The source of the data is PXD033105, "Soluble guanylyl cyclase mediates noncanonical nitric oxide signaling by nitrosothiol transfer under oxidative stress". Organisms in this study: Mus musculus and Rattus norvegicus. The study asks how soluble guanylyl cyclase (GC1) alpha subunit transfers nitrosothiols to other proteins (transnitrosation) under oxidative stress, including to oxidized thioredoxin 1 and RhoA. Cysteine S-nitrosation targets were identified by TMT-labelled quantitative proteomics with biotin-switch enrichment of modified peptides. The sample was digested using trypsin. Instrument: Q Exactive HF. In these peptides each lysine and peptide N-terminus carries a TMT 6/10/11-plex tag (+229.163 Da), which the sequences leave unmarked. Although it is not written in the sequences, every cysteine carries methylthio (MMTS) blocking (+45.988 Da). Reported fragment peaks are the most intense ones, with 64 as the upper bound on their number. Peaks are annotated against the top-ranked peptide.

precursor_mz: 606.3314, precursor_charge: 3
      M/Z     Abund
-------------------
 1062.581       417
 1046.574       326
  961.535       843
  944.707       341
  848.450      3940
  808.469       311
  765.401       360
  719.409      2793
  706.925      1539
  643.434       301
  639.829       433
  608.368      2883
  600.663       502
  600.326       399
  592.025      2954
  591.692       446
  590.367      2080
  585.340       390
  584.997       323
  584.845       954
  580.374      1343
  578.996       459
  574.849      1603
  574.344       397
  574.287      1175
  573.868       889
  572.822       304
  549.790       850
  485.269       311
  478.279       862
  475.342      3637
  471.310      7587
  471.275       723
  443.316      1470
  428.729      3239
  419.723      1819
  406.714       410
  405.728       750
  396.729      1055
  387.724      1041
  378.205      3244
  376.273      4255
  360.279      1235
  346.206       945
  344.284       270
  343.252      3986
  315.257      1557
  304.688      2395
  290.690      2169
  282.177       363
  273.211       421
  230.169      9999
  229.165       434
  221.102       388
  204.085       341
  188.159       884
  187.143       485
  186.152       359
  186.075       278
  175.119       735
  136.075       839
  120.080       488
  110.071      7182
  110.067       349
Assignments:
376.273: y1 +K
475.342: y2 +V
590.367: y3 +D
719.409: y4 +E
848.450: y5 +E
961.535: y6 +L
1062.581: y7 +T
343.252: b1 +L
471.310: b2 +Q
608.368: b3 +H
304.688: b3(2+)
378.205: b4(2+) +M[Oxidation]
428.729: b5(2+) +T
485.269: b6(2+) +L
549.790: b7(2+) +E
419.723: b5-18(2+)
315.257: a1
443.316: a2
580.374: a3
584.997: precursor-64(3+)
600.326: precursor-18(3+)
110.071: immonium H
230.169: tag ion
600.663: precursor-18(3+)+i
Candidates:
* LQHM[Oxidation]TLEEDVK (secure, 99%)
Mods: oxidation on M4
Chemical formula: C73[13C]8H135N17[15N]2O25S
Precursor error: -4.5 ppm
Intensity explained: 70%
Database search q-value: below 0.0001
Protein match: N-acylneuraminate-9-phosphatase (Nanp, Q5M969)
Organism: Rattus norvegicus